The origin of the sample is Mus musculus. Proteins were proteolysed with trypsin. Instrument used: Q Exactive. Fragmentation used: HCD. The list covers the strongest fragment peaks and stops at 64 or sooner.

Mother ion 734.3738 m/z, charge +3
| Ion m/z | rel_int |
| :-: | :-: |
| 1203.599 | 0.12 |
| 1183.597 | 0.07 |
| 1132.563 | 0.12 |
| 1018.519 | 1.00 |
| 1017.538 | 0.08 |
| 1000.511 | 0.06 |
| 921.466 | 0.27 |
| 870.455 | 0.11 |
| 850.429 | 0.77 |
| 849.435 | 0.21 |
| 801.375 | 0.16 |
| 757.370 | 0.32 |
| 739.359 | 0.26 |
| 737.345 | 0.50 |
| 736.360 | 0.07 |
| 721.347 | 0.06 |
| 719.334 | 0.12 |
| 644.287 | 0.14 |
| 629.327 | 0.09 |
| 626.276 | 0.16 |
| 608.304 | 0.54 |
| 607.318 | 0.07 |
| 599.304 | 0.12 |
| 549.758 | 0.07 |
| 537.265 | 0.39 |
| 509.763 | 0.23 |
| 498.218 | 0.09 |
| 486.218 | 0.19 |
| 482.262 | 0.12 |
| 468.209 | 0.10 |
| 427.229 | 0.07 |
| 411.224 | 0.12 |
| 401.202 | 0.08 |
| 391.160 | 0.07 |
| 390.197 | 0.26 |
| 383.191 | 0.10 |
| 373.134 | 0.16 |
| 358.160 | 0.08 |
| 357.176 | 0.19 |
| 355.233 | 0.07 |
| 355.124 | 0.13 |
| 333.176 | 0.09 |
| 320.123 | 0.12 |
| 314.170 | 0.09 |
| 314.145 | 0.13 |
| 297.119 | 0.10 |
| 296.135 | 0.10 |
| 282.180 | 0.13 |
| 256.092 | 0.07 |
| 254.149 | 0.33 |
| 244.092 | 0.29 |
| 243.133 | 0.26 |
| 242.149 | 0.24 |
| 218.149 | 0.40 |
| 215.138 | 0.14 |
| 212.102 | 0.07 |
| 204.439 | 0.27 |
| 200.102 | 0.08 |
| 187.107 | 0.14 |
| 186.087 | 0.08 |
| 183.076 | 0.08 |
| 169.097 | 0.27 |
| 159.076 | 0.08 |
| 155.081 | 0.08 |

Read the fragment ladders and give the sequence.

The precursor m/z of 734.3738 at charge 3+ translates to a neutral mass of 2200.100 Da.

We read the y series from the C-terminus, starting from water plus a proton (19.018):
y2 218.149: +199.131 = a gap (could be A + K, in either order)
y3 333.176: +115.027 = maybe D
y4 390.197: +57.021 = G
y5 537.265: +147.068 = F
y6 608.304: +71.039 = A
y7 737.345: +129.041 = E
y8 850.429: +113.084 = L/I
y9 921.466: +71.037 = A
y10 1018.519: +97.053 = P
y11 1132.563: +114.044 = N
y12 1203.599: +71.036 = A
From the final y ion to the full peptide (MH+): 997.51 = a stretch of undetermined residues

The b ladder begins at 1.007 (a proton) and is read from the N-terminus:
b2 159.076: +158.069 = a gap (could be A + S, or G + T, in either order)
b4 401.202: +242.126 = a gap (could be E + L/I, or K + N, in either order)
b6 644.287: +243.085 = a gap (could be D + Q, or E + N, or G + W, in either order)
b7 757.370: +113.083 = L/I
b8 870.455: +113.085 = L/I
b(n) 1183.597: +313.142 = a stretch of undetermined residues

Joining the ladders at b 870.455 and y 1203.599: 128.06 = Q

That gives (158.069 Da)(242.126 Da)(243.085 Da)LLQANPALEAFG(115.027 Da)(199.131 Da); these steps do not settle the rest. Read L as L or I.

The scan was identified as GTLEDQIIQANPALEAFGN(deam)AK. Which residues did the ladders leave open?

158.069 Da is GT, whose residues add up to 158.069.
242.126 Da is LE, whose residues add up to 242.127.
243.085 Da is DQ, whose residues add up to 243.086.
115.027 Da is N(deam), whose residues add up to 115.027.
199.131 Da is AK, whose residues add up to 199.132.
Whole peptide: calculated 2200.101 Da, measured 2200.100.

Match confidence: 0.99
Annotated peaks:
- 159.076: b2
- 169.097: internal PA
- 186.087: internal AN
- 200.102: internal QA
- 212.102: internal NP
- 215.138: internal TL
- 218.149: y2
- 242.149: internal QI
- 243.133: internal LE
- 244.092: internal DQ
- 254.149: b3-H2O
- 282.180: internal PAL
- 314.145: internal QAN
- 314.170: internal ALE
- 320.123: internal FGN(deam)
- 333.176: y3
- 355.124: internal EDQ-H2O
- 355.233: internal QII
- 357.176: internal DQI
- 358.160: internal LED
- 373.134: internal EDQ
- 383.191: b4-H2O
- 390.197: y4
- 391.160: internal AFGN(deam)
- 401.202: b4
- 411.224: internal PALE
- 427.229: internal IQAN
- 482.262: internal PALEA
- 486.218: internal LEDQ
- 498.218: b5-H2O
- 509.763: y10++
- 537.265: y5
- 608.304: y6
- 626.276: b6-H2O
- 629.327: internal PALEAF
- 644.287: b6
- 719.334: y7-H2O
- 737.345: y7
- 739.359: b7-H2O
- 757.370: b7
- 850.429: y8
- 870.455: b8
- 921.466: y9
- 1000.511: y10-H2O
- 1018.519: y10
- 1132.563: y11
- 1183.597: b11
- 1203.599: y12